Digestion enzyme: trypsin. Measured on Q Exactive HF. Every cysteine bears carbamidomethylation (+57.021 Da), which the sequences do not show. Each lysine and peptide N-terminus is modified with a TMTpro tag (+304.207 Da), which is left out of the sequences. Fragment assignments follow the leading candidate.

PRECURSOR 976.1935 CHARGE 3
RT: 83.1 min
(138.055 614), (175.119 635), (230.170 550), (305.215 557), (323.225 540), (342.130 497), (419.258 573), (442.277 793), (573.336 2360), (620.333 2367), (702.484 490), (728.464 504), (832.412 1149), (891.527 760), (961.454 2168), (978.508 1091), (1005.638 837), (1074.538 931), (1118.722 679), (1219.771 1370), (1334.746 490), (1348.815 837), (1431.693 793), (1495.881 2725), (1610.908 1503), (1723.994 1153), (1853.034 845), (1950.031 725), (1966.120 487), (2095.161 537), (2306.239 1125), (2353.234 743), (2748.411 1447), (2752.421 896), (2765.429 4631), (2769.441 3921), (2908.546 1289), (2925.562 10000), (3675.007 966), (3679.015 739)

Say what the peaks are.
y1	175.12
y5	573.34
y6	1005.64
y7	1118.72
y8	1219.77
y9	1348.82
y10	1495.88
y11	1610.91
y12	1723.99
y13	1853.03
y14	1966.12
y15	2095.16
b1	419.26
b3	620.33
b5	832.41
b6	961.45
b7	1074.54
b10	1431.69
int. PDE	342.13
whole tag	305.22

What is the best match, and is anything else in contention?
NSNPDEIEIDFETLKPSTLR (prob. 99%)

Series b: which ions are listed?
b1, b3, b5, b6, b7 and b10.

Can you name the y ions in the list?
y1, y5, y6, y7, y8, y9, y10, y11, y12, y13, y14 and y15.

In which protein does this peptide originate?
Bromodomain containing 4 (Brd4, D3ZGX8), residues 896 to 915.